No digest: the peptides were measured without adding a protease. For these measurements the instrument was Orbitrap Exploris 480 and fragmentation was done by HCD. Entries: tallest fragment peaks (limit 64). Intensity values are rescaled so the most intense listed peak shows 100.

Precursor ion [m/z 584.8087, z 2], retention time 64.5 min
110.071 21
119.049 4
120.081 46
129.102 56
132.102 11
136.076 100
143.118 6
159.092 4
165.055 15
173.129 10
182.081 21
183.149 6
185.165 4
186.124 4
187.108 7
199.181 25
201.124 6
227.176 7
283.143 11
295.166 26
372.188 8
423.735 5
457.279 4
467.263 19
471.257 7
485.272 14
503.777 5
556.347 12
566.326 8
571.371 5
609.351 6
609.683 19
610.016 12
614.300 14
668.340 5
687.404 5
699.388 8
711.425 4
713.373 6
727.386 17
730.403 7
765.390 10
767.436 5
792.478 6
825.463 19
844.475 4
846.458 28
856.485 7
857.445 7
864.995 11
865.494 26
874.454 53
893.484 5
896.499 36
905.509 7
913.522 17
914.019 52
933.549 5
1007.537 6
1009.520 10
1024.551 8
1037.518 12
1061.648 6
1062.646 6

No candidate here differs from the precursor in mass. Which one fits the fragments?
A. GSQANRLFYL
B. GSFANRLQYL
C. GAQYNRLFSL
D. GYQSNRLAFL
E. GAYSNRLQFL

A, namely GSQANRLFYL. The number of matched b and y ions is 10 for A, 5 for B, 2 for C, 2 for D and 2 for E.

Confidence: secure, 99%
What each peak is:
* 120.081 = imm(F)
* 132.102 = y1
* 136.076 = imm(Y)
* 295.166 = y2
* 614.300 = b6
* 699.388 = a7
* 711.425 = y5
* 727.386 = b7
* 825.463 = y6
* 846.458 = a8
* 874.454 = b8
* 896.499 = y7
* 1007.537 = y8-NH3
* 1009.520 = a9
* 1024.551 = y8
* 1037.518 = b9